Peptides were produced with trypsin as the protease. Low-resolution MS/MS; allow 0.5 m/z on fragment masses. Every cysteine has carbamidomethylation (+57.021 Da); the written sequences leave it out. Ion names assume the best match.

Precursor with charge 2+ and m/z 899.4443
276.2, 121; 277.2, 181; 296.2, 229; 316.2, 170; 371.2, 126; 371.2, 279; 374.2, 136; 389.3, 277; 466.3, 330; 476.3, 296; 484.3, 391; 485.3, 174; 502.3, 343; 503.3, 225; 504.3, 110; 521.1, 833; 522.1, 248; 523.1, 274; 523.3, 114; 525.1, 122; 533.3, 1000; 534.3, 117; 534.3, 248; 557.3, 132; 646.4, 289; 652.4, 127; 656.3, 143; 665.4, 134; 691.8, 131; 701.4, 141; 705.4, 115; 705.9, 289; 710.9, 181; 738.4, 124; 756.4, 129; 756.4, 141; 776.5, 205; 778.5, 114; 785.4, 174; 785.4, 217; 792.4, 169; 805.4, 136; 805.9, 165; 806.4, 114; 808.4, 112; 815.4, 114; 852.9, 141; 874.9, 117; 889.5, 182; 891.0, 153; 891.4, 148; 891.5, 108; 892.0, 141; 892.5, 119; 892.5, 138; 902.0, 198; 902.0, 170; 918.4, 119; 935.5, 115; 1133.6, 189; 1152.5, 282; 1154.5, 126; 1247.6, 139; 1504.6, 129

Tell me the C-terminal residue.
Arginine, R.

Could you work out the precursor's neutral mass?
1796.874 Da, from (m/z − 1.00728) × 2.

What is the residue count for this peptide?
Its length is 16 residues.

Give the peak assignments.
276.2 y2, 476.3 y4, 533.3 y5, 646.4 y6, 1133.6 y10, 705.4 y12^2, 805.4 y14^2, 502.3 b5, 665.4 b6, 1152.5 b10, 371.2 b4-H2O, 484.3 b5-H2O, 1247.6 b11-H2O, 389.3 y3 or b4, 485.3 b5-H2O iso1, 534.3 y5 iso1

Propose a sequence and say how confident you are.
STVTLYDNEEIGSLTR, high